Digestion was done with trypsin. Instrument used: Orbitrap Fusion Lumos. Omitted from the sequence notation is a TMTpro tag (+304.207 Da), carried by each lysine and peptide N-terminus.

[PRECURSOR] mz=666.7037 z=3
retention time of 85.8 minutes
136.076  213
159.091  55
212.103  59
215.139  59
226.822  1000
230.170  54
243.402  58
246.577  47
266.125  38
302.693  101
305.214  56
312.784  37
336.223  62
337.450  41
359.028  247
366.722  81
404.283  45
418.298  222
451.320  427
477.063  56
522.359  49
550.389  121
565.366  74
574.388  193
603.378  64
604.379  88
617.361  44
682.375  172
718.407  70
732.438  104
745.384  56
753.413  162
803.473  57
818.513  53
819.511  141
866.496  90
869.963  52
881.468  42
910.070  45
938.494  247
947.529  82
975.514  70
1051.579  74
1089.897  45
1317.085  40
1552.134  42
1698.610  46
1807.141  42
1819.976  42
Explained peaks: immonium Y (136.076) | immonium W (159.091) | intact tag (305.214) | b(1) (418.298) | b(2) (604.379) | y(5) (617.361) | y(6) (718.407) | b(3) (732.438) | b(4) (803.473) | y(7) (881.468) | y(8) (938.494) | b(6) (947.529) | y(9) (1051.579)
Putative peptide: LWQASGLGYTDLITR
How sure: 0.99
Monoisotopic mass: 1997.0907 Da | Matched intensity: 25% | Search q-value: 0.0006 | Order taken from the database: S5-G6, D11-R15